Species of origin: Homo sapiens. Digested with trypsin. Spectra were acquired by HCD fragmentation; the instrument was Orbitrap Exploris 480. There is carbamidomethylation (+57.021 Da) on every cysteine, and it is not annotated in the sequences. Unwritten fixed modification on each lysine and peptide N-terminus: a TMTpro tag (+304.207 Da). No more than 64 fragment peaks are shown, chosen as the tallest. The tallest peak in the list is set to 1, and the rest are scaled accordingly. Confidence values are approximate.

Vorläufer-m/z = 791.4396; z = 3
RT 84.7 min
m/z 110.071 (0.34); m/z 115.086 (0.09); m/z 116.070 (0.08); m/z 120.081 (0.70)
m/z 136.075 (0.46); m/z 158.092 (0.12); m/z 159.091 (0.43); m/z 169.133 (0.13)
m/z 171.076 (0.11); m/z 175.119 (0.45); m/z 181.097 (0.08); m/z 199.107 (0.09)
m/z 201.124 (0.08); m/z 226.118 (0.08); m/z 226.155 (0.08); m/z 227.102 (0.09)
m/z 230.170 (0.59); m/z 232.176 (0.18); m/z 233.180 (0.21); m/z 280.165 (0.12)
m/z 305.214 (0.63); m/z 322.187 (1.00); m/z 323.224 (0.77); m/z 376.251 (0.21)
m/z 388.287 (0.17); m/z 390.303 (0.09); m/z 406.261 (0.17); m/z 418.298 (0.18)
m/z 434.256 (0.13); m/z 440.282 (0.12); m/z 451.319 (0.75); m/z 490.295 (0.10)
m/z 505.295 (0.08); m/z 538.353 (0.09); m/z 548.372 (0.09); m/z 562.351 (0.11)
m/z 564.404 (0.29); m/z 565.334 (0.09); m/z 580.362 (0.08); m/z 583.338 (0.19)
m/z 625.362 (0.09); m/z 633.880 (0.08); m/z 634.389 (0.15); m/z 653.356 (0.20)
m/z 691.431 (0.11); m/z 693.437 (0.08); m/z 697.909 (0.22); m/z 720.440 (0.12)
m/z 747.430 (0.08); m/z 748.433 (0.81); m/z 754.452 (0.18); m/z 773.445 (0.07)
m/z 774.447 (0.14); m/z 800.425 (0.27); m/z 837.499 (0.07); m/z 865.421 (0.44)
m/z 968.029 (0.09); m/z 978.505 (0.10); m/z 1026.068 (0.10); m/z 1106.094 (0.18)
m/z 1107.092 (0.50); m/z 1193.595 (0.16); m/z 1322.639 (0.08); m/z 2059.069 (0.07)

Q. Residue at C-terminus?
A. Arginine (R).

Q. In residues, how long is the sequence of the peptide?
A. The peptide has 15 residues.

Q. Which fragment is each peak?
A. 120.081: imm(F) | 158.092: y1-NH3 | 175.119: y1 | 305.214: intact tag | 322.187: y2 | 406.261: a1 | 434.256: b1 | 505.295: b2 | 625.362: b6-NH3 2+ | 633.880: b6 2+ | 697.909: b7 2+ | 754.452: b8 2+ | 865.421: y7 | 978.505: y8 | 1026.068: b13 2+ | 1193.595: y10 | 1322.639: y11

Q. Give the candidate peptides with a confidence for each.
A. EALKESQLPTVMDFR
Chance of being right: 0.99

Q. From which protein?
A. Apolipoprotein B-100 (APOB, P04114), residues 617 to 631.

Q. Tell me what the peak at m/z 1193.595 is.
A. Assignment for m/z 1193.595: y10, i.e. the last 10 residues (SQLPTVMDFR), charge 1+.

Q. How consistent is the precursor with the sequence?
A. The error is -4.1 ppm, given a calculated m/z of 791.4428.

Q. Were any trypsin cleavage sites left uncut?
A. Total missed: 1 (after K4).